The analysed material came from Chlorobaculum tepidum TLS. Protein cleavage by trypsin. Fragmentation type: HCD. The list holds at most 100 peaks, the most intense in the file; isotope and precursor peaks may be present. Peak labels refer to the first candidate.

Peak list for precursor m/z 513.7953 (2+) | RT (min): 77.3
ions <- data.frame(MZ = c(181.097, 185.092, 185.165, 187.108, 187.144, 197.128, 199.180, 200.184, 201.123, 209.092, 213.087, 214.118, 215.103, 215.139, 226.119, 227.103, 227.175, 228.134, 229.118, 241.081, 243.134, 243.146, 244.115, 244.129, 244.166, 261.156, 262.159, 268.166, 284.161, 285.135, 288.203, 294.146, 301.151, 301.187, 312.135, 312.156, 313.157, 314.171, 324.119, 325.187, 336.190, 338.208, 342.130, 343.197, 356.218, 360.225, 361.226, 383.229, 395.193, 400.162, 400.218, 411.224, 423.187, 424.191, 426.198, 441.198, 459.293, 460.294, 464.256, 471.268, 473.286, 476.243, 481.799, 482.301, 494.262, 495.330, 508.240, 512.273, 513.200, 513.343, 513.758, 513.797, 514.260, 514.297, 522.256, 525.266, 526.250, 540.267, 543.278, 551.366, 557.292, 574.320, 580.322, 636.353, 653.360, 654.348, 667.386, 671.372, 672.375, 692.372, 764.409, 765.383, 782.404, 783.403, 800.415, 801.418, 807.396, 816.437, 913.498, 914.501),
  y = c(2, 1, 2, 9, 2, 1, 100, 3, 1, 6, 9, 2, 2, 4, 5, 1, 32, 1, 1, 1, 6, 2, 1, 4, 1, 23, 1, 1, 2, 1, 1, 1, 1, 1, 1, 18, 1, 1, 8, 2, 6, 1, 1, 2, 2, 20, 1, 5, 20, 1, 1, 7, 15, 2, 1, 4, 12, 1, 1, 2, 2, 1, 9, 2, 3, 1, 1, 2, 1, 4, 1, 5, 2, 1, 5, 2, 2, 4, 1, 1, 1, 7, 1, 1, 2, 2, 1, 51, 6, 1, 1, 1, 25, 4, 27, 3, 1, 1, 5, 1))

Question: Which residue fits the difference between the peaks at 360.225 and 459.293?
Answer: The two peaks differ by 99.068; this matches valine (V), residue mass 99.068.

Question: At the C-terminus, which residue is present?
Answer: Lysine, K.

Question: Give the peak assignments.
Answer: 261.156: y2 +NK, 360.225: y3 +V, 459.293: y4 +V, 574.320: y5 +D, 671.372: y6 +P, 336.190: y6++, 800.415: y7 +E, 913.498: y8 +I, 227.175: b2 +LI, 356.218: b3 +E, 243.146: y2-H2O, 244.129: y2-NH3, 343.197: y3-NH3, 557.292: y5-NH3, 653.360: y6-H2O, 654.348: y6-NH3, 782.404: y7-H2O, 338.208: b3-H2O, 199.180: a2, 513.797: precursor++, 185.092: internal PD-CO, 187.108: internal DV-CO, 209.092: internal EP-H2O, 213.087: internal PD, 214.118: internal VN, 215.103: internal DV, 215.139: internal IE-CO, 227.103: internal EP, 243.134: internal IE, 312.156: internal PDV, 314.171: internal DVV, 324.119: internal EPD-H2O, 342.130: internal EPD, 411.224: internal PDVV, 441.198: internal EPDV, 525.266: internal PDVVN, 200.184: a2 isotope, 262.159: y2 isotope, 313.157: internal PDV isotope, 361.226: y3 isotope, 460.294: y4 isotope, 514.297: precursor++ isotope, 672.375: y6 isotope, 783.403: y7-H2O isotope, 801.418: y7 isotope, 914.501: y8 isotope

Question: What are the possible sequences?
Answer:
1. LIEPDVVNK | very high, 99%

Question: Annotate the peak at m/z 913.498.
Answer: Peak m/z 913.498 -> y8: the last 8 residues (IEPDVVNK), charge 1+.

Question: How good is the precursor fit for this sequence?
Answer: The error is +0.3 ppm, given a calculated m/z of 513.7951.

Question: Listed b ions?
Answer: b2 and b3.

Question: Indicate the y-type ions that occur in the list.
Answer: y2, y3, y4, y5, y6, y7 and y8.